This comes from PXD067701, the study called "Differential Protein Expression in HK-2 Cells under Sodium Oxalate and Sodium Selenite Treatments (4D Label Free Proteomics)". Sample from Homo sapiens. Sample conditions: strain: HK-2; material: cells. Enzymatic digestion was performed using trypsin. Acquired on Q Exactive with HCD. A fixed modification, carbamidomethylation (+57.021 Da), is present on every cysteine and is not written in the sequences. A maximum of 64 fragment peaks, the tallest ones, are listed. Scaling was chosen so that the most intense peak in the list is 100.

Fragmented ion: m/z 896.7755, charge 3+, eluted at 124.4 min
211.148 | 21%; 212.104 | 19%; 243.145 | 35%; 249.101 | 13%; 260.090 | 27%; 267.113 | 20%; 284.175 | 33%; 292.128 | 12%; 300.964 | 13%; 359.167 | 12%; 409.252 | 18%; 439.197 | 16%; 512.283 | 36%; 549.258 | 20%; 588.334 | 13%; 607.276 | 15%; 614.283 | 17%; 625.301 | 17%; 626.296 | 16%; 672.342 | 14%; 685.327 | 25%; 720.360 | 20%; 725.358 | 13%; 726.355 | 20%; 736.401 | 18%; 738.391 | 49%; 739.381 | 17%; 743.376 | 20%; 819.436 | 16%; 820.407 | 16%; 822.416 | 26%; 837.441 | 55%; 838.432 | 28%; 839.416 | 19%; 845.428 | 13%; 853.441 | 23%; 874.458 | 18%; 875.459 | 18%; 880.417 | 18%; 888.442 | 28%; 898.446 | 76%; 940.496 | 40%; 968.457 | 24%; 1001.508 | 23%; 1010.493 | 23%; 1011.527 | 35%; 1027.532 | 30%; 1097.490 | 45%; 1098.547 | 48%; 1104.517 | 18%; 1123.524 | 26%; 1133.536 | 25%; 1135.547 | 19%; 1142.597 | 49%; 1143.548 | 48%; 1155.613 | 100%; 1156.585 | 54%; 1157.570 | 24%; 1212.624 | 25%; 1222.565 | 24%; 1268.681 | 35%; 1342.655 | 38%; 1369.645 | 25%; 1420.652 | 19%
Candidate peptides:
- EHTAWLVMEYCLGSASDLLEVHK | secure
Chemical formula: C119H182N30O37S2
Monoisotopic mass: 2687.2724 Da
Matched intensity: 29%
Observed mass: 2687.305 Da
Labelled peaks: 249.101 (b2-H2O), 267.113 (b2), 284.175 (y2), 439.197 (b4), 512.283 (y4), 549.258 (b9++), 720.360 (b6-H2O), 837.441 (b7), 940.496 (y8), 968.457 (b8), 1011.527 (y9), 1097.490 (b9), 1155.613 (y11), 1268.681 (y12)